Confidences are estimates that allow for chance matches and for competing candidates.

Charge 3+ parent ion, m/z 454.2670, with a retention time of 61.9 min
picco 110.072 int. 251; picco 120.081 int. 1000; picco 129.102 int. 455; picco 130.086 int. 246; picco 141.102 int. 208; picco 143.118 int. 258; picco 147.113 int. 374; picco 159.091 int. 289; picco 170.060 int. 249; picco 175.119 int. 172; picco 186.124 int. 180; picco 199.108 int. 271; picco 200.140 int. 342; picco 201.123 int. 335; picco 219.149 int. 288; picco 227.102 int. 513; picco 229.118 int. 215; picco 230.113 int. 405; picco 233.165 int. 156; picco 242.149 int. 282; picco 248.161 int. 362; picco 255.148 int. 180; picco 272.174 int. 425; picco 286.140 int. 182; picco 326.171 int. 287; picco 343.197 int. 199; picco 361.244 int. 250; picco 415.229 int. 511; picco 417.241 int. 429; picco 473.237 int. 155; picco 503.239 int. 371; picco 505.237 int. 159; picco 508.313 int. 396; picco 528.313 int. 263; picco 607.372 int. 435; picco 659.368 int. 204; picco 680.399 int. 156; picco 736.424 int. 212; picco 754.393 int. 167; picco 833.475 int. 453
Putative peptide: [+57.0215]-KTQIPEVFLTK
Probability correct: 0.80
Other possibilities: K[+57.0215]TQIPEVFLTK, 0.10
Positional isomers that this scan does not fully resolve.
Observed mass: 1359.779 Da
Peak assignments (first sequence):
- Imm-F, 120.081
- y1-H2O, 129.102
- y1-NH3, 130.086
- y1, 147.113
- b1, 186.124
- internal PE-CO, 199.108
- internal EV-CO, 201.123
- internal PE, 227.102
- internal EV, 229.118
- internal TQ, 230.113
- internal QI, 242.149
- y2, 248.161
- internal PEV, 326.171
- internal TQI, 343.197
- y3, 361.244
- b3, 415.229
- y7 2+, 417.241
- internal PEVF, 473.237
- y4, 508.313
- b4, 528.313
- y6, 736.424
- y7, 833.475

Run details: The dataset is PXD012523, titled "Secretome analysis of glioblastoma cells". Species: Homo sapiens. Sample details: strain: LN308 glioblastoma cell line; material: conditioned medium (secretome); medium: serum-free DMEM; extract: ethanol-precipitated proteins, tryptic digest. The peptides come from proteins digested with trypsin. The fragmentation method was HCD, and the measurements were made on Q Exactive.